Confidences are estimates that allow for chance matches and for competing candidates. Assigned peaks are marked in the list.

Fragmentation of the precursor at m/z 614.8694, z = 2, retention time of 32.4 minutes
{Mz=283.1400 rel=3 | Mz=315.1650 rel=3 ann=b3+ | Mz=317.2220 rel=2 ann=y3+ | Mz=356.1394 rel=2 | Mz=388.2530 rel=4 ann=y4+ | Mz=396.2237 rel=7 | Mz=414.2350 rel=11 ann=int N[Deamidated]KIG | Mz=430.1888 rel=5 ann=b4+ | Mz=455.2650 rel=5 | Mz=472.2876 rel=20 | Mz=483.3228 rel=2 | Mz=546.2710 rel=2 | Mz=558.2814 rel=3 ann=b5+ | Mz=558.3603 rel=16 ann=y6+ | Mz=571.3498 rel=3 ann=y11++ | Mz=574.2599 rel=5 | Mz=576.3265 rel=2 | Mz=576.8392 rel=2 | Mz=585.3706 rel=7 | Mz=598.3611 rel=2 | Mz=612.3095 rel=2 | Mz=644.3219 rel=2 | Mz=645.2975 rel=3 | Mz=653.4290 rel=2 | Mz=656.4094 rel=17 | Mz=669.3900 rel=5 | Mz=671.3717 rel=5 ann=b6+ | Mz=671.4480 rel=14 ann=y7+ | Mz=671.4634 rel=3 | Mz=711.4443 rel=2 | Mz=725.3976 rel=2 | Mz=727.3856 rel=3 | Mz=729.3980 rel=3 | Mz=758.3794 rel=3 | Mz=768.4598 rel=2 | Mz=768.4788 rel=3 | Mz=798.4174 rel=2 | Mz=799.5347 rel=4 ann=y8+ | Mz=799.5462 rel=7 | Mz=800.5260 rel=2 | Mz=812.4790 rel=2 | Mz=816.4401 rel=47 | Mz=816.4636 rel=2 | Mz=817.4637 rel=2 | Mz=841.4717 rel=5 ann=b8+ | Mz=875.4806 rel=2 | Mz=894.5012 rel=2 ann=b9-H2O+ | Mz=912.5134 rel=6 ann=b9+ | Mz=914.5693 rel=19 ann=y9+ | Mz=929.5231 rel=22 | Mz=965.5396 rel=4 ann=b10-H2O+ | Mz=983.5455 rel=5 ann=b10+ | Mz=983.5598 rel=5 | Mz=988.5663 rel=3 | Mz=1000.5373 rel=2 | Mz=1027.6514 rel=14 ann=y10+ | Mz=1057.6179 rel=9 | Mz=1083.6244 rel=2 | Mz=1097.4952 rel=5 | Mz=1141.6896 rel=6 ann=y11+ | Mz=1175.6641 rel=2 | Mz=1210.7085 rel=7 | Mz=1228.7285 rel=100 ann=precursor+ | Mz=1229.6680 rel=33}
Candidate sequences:
  SNLN[Deamidated]KIGLAAVK (0.99)
Modifications: deamidation on N4; Chemical formula: C54H97N15O17; Calculated mass: 1227.7187 Da; Error: +4.5 ppm; Matched intensity: 47%; Bond coverage: 9 of 11; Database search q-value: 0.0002; Precursor neutral mass: 1227.724 Da

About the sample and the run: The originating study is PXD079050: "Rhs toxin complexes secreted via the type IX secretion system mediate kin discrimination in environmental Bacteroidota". This one is from Chryseobacterium nematophagum. Recorded for this sample: material: culture supernatant (secreted proteins); time: overnight culture; extract: TCA precipitation. Cleaved with trypsin. Spectra from timsTOF HT.